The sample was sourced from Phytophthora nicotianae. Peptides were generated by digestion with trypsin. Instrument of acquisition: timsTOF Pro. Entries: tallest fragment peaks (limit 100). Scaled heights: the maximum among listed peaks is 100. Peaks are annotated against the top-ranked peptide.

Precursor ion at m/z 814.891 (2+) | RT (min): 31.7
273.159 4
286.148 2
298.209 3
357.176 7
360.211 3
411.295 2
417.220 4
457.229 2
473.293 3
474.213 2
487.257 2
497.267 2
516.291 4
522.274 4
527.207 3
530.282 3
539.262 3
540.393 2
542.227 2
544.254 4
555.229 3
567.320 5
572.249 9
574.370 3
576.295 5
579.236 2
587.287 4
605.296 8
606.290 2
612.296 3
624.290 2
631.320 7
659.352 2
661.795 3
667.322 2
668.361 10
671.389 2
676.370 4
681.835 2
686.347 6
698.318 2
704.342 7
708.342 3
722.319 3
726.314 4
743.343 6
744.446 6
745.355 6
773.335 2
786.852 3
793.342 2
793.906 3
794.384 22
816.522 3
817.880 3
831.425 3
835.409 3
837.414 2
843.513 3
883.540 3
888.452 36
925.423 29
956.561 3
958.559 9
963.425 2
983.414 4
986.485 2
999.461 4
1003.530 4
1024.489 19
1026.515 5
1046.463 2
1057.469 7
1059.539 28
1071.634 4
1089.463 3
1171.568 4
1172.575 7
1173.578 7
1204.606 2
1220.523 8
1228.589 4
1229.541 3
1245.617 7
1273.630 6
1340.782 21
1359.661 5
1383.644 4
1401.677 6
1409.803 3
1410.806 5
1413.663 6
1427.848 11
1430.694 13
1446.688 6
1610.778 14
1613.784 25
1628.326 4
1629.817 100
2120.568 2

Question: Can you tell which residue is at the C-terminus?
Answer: The residue is arginine (R).

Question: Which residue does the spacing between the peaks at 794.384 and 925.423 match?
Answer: Difference 131.039, in line with methionine (M) (residue mass 131.040).

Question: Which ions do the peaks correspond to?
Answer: y4 (417.220); y5 +V (516.291); y6 +D (631.320); y7 +Y (794.384); y8 +M (925.423); y9 +V (1024.489); y10 +F (1171.568); b4 (357.176); b6 +TF (605.296); b8 +VM (835.409); y2-NH3 (286.148); y13-NH3 (1383.644); b6-H2O (587.287); b7-H2O (686.347)

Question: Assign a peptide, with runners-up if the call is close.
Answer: IDGATFVMYDVGGQR
Confidence in the match: 0.99

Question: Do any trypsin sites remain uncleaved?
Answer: Missed sites: 0.

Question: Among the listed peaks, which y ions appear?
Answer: y4, y5, y6, y7, y8, y9 and y10.

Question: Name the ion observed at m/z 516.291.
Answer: The peak at m/z 516.291 belongs to y5, i.e. the last 5 residues (VGGQR), charge 1+.

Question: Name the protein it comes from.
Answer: G-protein alpha subunit 1 (AM587_10017707, A0A0W8AZ82), residues 190 to 204; the same sequence is also encoded elsewhere (other genes: 3).